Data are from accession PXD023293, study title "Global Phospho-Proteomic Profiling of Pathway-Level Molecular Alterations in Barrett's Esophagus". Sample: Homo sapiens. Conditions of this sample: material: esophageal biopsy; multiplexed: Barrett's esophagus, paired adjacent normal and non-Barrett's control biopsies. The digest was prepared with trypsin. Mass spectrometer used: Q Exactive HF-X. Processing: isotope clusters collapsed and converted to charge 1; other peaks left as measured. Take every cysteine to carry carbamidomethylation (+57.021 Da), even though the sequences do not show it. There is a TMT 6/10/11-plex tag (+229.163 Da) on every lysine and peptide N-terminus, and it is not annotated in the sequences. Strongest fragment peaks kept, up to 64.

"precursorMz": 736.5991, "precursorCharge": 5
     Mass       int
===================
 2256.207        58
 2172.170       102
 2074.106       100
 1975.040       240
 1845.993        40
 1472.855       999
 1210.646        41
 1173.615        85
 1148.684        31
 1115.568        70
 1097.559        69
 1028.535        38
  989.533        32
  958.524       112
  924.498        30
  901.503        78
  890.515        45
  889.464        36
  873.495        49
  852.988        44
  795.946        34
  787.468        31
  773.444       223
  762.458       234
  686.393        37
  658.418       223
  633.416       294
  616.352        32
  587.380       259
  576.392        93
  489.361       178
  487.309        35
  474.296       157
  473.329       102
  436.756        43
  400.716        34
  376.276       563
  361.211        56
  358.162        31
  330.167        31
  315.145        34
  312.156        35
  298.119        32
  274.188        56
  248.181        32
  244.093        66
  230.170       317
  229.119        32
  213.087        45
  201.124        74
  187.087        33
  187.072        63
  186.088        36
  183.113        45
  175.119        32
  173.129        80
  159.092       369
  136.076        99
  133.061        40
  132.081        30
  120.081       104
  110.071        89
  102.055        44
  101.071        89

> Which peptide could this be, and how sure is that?
#1 MLLADQGQSWKEEVVTVETWQEGSLK	near certain, 99%

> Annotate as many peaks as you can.
y1+ at 376.276 | immonium W at 159.092 | whole tag at 230.170 | y4+ at 633.416 | b3+ at 587.380 | b13+ at 1975.040 | y5+ at 762.458 | b5+ at 773.444 | b4+ at 658.418 | y2+ at 489.361 | b2+ at 474.296 | b7+ at 958.524 | b14+ at 2074.106 | y3+ at 576.392 | immonium Q at 101.071 | b9+ at 1173.615 | internal VT-CO at 173.129 | b6+ at 901.503 | internal VT at 201.124 | internal DQ at 244.093 | internal AD at 187.072 | b16-H2O+ at 2256.207 | b1+ at 361.211 | y6-NH3+ at 873.495 | internal VT-H2O at 183.113 | y6+ at 890.515 | immonium E at 102.055 | y6-H2O++ at 436.756 | b12+ at 1845.993 | internal QG at 186.088 | internal KE at 487.309 | internal TVE-H2O at 312.156 | internal WQ at 315.145 | internal KEE at 616.352 | internal EV at 229.119 | internal EEV at 358.162 | internal TVE at 330.167

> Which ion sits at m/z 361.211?
m/z 361.211 represents b1+, namely the first residue (M), charge 1+.

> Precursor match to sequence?
The error is +0.2 ppm relative to the theoretical m/z of 736.5989.

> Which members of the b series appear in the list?
b1, b2, b3, b4, b5, b6, b7, b9, b12, b13 and b14.